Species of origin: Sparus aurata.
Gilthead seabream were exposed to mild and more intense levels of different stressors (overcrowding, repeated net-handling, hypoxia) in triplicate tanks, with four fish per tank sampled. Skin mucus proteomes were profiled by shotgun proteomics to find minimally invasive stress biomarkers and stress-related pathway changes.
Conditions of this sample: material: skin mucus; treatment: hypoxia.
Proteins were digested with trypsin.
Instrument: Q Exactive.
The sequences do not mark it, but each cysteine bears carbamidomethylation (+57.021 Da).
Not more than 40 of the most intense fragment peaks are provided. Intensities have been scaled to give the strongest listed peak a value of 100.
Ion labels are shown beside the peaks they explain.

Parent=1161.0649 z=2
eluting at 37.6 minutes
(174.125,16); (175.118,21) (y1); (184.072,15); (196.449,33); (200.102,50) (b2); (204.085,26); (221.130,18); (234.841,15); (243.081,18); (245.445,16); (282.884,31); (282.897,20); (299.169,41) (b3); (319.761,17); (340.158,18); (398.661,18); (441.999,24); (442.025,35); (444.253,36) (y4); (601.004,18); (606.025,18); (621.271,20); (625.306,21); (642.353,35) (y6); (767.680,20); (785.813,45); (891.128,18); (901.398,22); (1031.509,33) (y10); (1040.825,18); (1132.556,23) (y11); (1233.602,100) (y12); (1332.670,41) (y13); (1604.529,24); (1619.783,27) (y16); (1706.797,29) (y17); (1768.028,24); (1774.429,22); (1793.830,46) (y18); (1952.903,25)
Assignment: AQVASASSSEAVTTSSNTPTPATR [0.99]
Formula: C93H157N29O40; Calculated mass: 2320.1143 Da; Precursor mass error: +0.4 ppm; Explained intensity: 44%; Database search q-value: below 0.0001; Neutral mass: 2320.115 Da; Stretches of unproven order: A1-Q2, A4-A6, S9-A11, S15-T18, P19-T20, P21-T23